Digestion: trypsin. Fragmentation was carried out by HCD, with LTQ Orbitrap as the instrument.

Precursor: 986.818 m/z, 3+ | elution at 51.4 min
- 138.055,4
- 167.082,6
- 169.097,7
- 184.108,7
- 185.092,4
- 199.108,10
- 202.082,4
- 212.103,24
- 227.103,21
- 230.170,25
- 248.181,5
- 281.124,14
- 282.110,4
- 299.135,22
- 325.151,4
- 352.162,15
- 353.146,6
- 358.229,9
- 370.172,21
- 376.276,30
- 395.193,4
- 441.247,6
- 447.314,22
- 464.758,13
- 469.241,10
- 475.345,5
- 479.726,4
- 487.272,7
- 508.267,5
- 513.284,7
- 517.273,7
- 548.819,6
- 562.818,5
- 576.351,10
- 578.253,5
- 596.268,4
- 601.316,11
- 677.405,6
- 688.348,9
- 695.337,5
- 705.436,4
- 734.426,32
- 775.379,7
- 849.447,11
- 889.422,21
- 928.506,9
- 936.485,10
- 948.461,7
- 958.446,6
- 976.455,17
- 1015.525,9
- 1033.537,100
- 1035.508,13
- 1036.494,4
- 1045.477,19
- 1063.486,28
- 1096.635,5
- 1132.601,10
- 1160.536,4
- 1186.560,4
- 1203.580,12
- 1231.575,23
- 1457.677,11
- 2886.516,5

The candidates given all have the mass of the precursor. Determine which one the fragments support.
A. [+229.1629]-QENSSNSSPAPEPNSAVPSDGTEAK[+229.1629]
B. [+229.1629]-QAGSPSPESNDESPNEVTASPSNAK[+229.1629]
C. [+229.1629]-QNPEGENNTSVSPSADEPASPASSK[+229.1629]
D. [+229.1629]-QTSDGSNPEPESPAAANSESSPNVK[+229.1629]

Answer: A
Matching b and y ions: 22 for A, 3 for B, 4 for C and 3 for D.

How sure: 0.99
Matched peaks: 167.082: internal-SP-H2O | 169.097: internal-PA | 184.108: internal-PN-CO | 185.092: internal-SP | 199.108: internal-PE-CO | 202.082: internal-NS | 212.103: internal-PN | 227.103: internal-PE | 230.170: whole tag | 281.124: internal-PNS-H2O | 299.135: internal-PNS | 358.229: b1 | 370.172: internal-PNSA | 376.276: y1 | 395.193: internal-PAPE | 447.314: y2 | 469.241: internal-PNSAV | 487.272: b2 | 508.267: y8-H2O++ | 517.273: y8++ | 576.351: y3 | 596.268: internal-PEPNSA | 601.316: b3 | 677.405: y4 | 688.348: b4 | 734.426: y5 | 775.379: b5 | 849.447: y6 | 889.422: b6 | 936.485: y7 | 948.461: a7 | 958.446: b7-H2O | 976.455: b7 | 1015.525: y8-H2O | 1033.537: y8 | 1035.508: y19++ | 1045.477: b8-H2O | 1063.486: b8 | 1132.601: y9 | 1160.536: b9 | 1203.580: a10 | 1231.575: b10 | 1457.677: b12